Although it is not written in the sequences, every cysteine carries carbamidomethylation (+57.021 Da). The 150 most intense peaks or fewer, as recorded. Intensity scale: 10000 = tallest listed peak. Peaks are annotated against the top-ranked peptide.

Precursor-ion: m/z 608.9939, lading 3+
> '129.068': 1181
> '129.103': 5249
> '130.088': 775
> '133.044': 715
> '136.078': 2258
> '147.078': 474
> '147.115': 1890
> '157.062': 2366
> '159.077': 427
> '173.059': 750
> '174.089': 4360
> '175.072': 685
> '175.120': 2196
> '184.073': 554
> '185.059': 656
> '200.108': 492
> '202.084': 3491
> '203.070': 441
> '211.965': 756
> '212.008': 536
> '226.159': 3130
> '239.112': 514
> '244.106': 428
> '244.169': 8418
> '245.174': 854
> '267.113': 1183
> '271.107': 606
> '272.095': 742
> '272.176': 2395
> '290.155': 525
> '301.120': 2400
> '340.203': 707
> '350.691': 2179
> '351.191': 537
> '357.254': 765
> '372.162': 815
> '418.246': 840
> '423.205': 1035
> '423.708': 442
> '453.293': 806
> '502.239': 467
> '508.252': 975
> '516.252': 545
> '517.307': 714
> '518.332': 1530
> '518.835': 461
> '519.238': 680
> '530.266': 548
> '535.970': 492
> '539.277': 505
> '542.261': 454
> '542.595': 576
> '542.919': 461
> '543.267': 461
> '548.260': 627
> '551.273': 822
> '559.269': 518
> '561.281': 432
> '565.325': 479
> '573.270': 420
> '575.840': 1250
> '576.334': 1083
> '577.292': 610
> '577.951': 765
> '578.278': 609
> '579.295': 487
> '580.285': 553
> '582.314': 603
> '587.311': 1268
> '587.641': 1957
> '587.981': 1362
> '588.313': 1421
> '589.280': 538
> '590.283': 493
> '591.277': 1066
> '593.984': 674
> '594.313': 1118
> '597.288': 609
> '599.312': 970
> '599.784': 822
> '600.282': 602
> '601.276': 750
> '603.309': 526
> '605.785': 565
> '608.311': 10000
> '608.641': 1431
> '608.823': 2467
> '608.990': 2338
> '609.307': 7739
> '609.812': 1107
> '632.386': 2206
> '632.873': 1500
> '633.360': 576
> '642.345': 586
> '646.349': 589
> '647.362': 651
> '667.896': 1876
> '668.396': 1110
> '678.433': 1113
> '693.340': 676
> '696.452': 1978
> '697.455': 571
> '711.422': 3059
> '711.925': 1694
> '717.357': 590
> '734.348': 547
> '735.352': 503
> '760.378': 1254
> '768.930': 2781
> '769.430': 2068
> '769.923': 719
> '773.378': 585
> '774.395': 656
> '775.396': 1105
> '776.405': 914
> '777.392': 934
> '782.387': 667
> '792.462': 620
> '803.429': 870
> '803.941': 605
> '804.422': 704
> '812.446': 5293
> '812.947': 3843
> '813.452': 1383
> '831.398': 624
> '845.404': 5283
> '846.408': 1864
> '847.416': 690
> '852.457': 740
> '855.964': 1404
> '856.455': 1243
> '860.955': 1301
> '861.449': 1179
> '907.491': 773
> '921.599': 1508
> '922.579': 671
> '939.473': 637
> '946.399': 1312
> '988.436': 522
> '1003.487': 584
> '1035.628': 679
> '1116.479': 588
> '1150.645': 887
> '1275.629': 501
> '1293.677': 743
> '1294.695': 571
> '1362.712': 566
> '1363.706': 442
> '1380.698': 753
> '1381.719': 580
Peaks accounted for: [(147.115, "y1"), (244.169, "y2"), (357.254, "y3"), (696.452, "y6"), (921.599, "y8"), (1035.628, "y9"), (518.332, "y9^2+"), (575.840, "y10^2+"), (632.386, "y11^2+"), (667.896, "y12^2+"), (711.422, "y13^2+"), (768.930, "y14^2+"), (812.446, "y15^2+"), (855.964, "y16^2+"), (202.084, "b2"), (129.103, "y1-H2O"), (130.088, "y1-NH3"), (226.159, "y2-H2O"), (803.941, "y15-NH3^2+"), (184.073, "b2-H2O"), (185.059, "b2-NH3"), (271.107, "b3-H2O"), (272.095, "b3-NH3"), (174.089, "a2"), (603.309, "precursor-NH3^3+"), (608.990, "precursor^3+"), (340.203, "int NPK"), (678.433, "int PKPNKL"), (245.174, "y2 M+1"), (518.835, "y9^2+ M+1"), (668.396, "y12^2+ M+1"), (697.455, "y6 M+1"), (711.925, "y13^2+ M+1"), (769.430, "y14^2+ M+1"), (812.947, "y15^2+ M+1"), (813.452, "y15^2+ M+2")]
Possible peptides:
- NSSDSAIDNPKPNKLPK | 99%
Mods: none
Elemental formula: C77H129N23O28
Bond coverage: 13 of 16
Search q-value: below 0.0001
From protein: Transcriptional regulator ATRX (ATRX, P46100)
Protein positions: 702-718
Taxon: Homo sapiens
Neutral mass: 1823.960 Da
Residues the ladder does not order: P10-K11, P12-K14

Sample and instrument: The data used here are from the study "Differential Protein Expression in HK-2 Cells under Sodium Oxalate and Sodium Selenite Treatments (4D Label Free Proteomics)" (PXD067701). Sample source (organism): Homo sapiens. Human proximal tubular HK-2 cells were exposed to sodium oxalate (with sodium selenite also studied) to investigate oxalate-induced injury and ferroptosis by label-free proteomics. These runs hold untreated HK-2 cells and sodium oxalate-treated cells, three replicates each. Conditions of this sample: strain: HK-2; material: cells. The protein sample was treated with trypsin for digestion. Setup: Q Exactive, HCD.